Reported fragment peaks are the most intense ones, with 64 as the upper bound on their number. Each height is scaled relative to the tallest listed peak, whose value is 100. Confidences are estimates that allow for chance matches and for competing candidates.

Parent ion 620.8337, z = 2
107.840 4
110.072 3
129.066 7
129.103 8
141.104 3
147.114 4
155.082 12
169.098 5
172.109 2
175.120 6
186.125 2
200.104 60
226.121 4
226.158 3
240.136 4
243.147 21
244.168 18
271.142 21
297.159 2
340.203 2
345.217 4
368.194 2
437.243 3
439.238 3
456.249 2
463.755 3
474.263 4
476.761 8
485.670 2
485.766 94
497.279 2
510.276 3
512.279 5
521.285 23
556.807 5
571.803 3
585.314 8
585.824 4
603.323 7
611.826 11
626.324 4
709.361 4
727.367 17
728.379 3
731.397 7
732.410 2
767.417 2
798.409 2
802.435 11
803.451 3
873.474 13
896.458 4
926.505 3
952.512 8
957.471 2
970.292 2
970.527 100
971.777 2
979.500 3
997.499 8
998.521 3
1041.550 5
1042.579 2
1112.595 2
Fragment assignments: 970.527 [y9+], 485.766 [y9++], 200.104 [b3+], 521.285 [y10++], 243.147 [a4+], 271.142 [b4+], 244.168 [y2+], 873.474 [y8+], 802.435 [y7+], 611.826 [prec-H2O++], 585.314 [y12++], 129.103 [y1-H2O+], 476.761 [y9-H2O++], 952.512 [y9-H2O+], 997.499 [b11+], 731.397 [y6+], 129.066 [b2+], 169.098 [AP internal], 556.807 [y11++], 1041.550 [y10+], 512.279 [y10-H2O++], 345.217 [y3+], 147.114 [y1+], 240.136 [AAP internal], 474.263 [y4+], 896.458 [b10+], 437.243 [y8++], 141.104 [AP-CO internal], 510.276 [b7+], 226.158 [y2-H2O+], 979.500 [b11-H2O+], 439.238 [b6+], 368.194 [b5+], 297.159 [GAAP internal], 456.249 [y4-H2O+], 1112.595 [y11+], 172.109 [a3+], 767.417 [b9+], 340.203 [a5+]
Peptide candidates:
#1 AGAAPAAKEETPK (0.99)
Mods: none
Cleavages seen: 11 of 12
Measured neutral mass: 1239.653 Da

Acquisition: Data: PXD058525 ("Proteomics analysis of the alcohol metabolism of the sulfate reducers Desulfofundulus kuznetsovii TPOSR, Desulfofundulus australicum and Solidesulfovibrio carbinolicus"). Recorded for this sample: material: cells; genotype: wild type; treatment: electron donor: ethanol; dose: 20 mM; medium: sulfate basal medium with cobalt and vitamin B12; time: mid-exponential phase. For digestion, trypsin was used. Spectra from Orbitrap Exploris 480, fragmentation method HCD.